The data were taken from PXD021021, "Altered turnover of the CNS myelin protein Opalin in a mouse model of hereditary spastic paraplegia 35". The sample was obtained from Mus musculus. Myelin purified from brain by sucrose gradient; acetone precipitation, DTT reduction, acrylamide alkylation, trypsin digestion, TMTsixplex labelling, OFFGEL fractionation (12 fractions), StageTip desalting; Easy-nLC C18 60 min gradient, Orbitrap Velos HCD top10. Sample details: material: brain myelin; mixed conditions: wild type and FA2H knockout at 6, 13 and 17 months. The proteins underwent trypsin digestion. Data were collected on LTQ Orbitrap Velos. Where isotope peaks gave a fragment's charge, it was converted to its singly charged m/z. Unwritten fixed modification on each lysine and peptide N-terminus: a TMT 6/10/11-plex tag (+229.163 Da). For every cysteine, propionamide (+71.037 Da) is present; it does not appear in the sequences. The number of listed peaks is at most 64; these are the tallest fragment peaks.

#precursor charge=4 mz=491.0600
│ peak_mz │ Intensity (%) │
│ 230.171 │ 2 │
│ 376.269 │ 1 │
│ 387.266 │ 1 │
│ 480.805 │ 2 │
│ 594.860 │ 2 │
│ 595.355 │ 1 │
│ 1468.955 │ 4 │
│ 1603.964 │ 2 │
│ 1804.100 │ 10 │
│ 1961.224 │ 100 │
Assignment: LKMEVEQLRK
Confidence: strong
Chemical formula: C79[13C]12H160N19[15N]3O22S
Calculated mass: 1960.2112 Da
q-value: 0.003
From protein: Guanine nucleotide-binding protein G(I)/G(S)/G(O) subunit gamma-11 (Gng11, P61953)
Protein positions: 15-24
Residues whose order the peaks leave open: L1-E4, V5-E6, Q7-R9
Peak identities: {"tag ion": 230.171, "y1": 376.269, "y4^2": 387.266, "b4^2": 480.805, "b6^2": 594.860, "parent": 1961.224}